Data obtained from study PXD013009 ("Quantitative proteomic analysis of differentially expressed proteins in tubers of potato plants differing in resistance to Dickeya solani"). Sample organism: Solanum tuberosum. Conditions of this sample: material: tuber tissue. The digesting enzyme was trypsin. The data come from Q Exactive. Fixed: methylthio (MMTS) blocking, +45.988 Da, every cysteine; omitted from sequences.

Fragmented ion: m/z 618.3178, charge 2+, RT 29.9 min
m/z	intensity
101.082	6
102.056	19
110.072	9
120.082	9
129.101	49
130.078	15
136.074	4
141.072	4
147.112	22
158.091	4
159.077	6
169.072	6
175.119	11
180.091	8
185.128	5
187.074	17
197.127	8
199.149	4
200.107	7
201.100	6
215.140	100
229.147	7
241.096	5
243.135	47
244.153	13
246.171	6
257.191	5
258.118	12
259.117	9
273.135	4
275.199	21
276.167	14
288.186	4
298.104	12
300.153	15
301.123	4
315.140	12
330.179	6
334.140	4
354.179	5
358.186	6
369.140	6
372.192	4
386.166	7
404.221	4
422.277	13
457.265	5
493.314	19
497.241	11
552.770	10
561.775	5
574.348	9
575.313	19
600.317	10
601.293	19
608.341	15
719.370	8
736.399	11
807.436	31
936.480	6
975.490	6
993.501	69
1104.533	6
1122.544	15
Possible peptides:
- LEGEAQDAFKK, probability 99%
Formula: C54H86N14O19; Mass error: +1.4 ppm; Matched intensity: 59%; Cleavages seen: 9 of 10; Observed mass: 1234.621 Da
Ion assignments:
a2 215.140
y9 993.501
y1-H2O 129.101
b2 243.135
y7 807.436
y1 147.112
E immonium 102.056
y4 493.314
y10 1122.544
y5 608.341
b3 300.153
y3 422.277
y6 736.399
y10-H2O++ 552.770
F immonium 120.082
y6-NH3 719.370
int(GEAQ) 386.166
y10-H2O 1104.533
y9-H2O 975.490
y8 936.480
y10++ 561.775
y7++ 404.221
int(DAF) 334.140